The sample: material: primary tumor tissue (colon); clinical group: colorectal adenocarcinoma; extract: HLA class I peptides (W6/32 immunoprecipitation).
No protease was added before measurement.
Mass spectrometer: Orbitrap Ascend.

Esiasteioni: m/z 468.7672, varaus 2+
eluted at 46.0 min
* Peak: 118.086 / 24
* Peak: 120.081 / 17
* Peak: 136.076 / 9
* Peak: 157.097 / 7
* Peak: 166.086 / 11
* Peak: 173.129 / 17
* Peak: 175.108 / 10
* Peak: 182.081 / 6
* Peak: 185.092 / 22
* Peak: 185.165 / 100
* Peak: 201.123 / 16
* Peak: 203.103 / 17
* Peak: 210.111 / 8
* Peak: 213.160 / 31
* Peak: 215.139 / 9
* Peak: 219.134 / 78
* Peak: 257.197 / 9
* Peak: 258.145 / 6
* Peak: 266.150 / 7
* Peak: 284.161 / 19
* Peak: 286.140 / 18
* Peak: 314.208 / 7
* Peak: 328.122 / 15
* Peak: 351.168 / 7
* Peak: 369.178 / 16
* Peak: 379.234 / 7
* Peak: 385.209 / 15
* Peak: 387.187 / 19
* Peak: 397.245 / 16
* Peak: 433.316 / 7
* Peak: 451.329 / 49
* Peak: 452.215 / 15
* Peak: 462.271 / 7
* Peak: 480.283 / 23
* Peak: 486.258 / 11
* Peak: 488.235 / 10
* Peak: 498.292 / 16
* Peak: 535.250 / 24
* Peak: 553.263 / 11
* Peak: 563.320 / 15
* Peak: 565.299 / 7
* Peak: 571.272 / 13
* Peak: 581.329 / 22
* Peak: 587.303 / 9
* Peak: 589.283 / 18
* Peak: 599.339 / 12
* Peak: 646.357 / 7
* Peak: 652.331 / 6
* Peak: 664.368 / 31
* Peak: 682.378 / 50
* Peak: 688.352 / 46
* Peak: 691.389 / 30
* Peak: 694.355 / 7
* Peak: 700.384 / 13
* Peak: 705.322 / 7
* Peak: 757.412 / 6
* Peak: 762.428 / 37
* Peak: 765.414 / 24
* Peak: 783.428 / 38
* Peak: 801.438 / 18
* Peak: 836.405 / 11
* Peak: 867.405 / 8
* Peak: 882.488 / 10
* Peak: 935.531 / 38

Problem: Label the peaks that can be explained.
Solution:
ion	m/z
y1	118.086
y2	219.134
b2	213.160
b3	314.208
y2-H2O	201.123
b4-H2O	397.245
b5-H2O	498.292
b6-H2O	599.339
b7-H2O	700.384
b8-H2O	801.438
a2	185.165

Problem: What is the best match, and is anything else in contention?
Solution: VLTTTTTTV [99%]

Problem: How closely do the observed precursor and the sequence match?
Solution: Theoretical m/z = 468.7660, thus error = +2.5 ppm.

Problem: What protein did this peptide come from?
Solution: Mucin-5B (MUC5B, Q9HC84), residues 2104 to 2112.

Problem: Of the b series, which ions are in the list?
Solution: b2 and b3.

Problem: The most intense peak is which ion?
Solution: m/z 185.165 represents a2, namely the first 2 residues (VL), charge 1+, minus CO.